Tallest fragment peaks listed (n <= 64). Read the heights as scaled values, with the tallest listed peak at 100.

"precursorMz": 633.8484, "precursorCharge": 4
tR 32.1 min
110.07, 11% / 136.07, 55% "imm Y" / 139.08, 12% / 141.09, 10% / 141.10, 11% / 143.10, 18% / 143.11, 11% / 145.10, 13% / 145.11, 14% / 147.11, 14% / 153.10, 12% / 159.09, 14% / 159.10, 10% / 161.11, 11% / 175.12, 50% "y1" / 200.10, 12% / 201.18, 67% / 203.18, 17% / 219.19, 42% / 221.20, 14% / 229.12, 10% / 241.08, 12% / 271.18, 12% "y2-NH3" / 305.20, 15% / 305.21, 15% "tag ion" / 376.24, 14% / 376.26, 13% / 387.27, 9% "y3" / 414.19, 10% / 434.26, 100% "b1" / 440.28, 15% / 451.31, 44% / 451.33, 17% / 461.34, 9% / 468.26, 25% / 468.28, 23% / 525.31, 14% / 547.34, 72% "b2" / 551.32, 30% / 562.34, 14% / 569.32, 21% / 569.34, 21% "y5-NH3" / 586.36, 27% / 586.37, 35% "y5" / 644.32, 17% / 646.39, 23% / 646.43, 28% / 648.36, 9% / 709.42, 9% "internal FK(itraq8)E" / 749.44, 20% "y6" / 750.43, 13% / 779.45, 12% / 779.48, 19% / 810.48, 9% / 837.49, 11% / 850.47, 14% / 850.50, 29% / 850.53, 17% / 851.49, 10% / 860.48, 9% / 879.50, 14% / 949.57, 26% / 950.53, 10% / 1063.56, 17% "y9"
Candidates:
1. (itraq8)-ELVFK(itraq8)EDGQEYAQVLR	fairly confident, 90%
PTMs: an iTRAQ 8-plex tag on the N-terminus and an iTRAQ 8-plex tag on K5 | Formula: C100[13C]14H182N28[15N]2O34 | Calculated monoisotopic mass: 2531.3845 Da | Precursor mass error: -7.9 ppm | Intensity explained: 32% | Bonds covered: 7 of 15 | Measured neutral mass: 2531.364 Da

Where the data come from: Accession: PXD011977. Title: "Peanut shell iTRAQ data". In terms of species, the sample is from Arachis hypogaea. Sample conditions: run type: fraction series; material: shell; extract: high-pH reversed-phase peptide fraction; itraq channels: mixed treatment conditions. Peptides were produced with trypsin as the protease. The experiment used TripleTOF 5600 as its mass spectrometer.